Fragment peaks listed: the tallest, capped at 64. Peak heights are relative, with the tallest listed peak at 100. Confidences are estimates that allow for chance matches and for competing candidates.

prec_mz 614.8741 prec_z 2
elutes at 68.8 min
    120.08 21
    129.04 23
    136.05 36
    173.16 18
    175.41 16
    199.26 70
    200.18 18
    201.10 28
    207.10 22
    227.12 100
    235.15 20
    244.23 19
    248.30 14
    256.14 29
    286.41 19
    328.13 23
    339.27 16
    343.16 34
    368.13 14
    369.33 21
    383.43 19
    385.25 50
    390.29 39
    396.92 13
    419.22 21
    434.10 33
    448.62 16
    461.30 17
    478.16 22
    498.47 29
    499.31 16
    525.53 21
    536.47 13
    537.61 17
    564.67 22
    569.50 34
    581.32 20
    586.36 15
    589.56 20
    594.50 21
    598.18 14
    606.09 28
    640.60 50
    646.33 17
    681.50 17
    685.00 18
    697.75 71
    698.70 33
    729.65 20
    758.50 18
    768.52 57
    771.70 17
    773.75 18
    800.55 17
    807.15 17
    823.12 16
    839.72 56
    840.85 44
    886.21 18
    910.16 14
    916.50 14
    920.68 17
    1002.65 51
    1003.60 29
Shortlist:
1) ILYAAGAALPLR (confidence 99%)
Formula: C58H97N15O14; Precursor error: -0.2 ppm; Explained intensity: 46%; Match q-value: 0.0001; From protein: histidine kinase (KEC54_14475, A0AAX3WM98); Residues: 50-61; Neutral mass: 1227.734 Da
What each peak is: {"b2": 227.12, "y7": 697.75, "a2": 199.26, "y8": 768.52, "y9": 839.72, "y10": 1002.65, "y6": 640.60, "y3": 385.25, "b3": 390.29, "Y immonium": 136.05, "y5": 569.50, "y7 isotope": 698.70, "y4": 498.47, "y10 isotope": 1003.60, "parent-18^2+": 606.09, "b6": 589.56, "b4": 461.30, "y1": 175.41}

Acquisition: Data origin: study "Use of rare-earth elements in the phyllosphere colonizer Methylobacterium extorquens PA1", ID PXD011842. Species of origin: Methylorubrum extorquens PA1. Sample conditions: strain: PA1; material: bacterial cells. Protein digestion was performed with trypsin. Fragmentation by HCD; spectra measured on Orbitrap Fusion. MS2 resolution: low (0.5 m/z tolerance).